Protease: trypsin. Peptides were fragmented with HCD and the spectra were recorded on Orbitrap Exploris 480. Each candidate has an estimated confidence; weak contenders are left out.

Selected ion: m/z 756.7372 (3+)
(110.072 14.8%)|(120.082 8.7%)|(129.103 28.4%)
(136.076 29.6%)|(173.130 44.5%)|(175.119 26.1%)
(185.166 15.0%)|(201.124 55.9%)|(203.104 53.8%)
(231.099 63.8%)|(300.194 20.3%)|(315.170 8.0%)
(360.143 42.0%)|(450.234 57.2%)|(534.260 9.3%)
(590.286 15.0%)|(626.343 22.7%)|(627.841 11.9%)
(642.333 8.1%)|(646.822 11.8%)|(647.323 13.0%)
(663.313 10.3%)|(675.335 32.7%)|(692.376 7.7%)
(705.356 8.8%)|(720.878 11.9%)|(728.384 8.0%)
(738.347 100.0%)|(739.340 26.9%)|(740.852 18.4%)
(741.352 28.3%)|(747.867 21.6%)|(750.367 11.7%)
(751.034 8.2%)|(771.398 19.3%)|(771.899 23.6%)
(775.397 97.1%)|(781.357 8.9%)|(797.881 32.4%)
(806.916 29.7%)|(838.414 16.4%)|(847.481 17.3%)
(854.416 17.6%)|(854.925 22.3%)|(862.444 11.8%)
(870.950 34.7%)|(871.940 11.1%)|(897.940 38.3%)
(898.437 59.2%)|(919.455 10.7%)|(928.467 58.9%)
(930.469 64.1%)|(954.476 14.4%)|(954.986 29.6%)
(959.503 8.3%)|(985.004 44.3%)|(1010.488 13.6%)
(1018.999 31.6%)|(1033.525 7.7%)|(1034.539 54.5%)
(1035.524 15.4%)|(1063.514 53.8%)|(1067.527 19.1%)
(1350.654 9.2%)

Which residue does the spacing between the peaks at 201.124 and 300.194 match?
The observed gap, 99.070, agrees with the residue mass of valine (V), 99.068.

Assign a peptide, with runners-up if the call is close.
{"TVVLDQATGEFRIPN(deam)GSIGHR": 0.95}

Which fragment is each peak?
ion	m/z
y1+	175.119
y6+	626.343
y8+	838.414
y11++	627.841
y12++	692.376
y13++	720.878
y14++	771.398
y15++	806.916
y16++	870.950
y17++	928.467
y18++	985.004
y19++	1034.539
b2+	201.124
b3+	300.194
y16-NH3++	862.444
y17-H2O++	919.455
a2+	173.130
int GSIG	315.170
immonium H	110.072
immonium F	120.082
y14++ isotope	771.899

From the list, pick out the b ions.
b2 and b3.

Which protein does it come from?
nitrate reductase (quinone) (DEACI_1355, A0A8S0WF62), residues 375 to 395.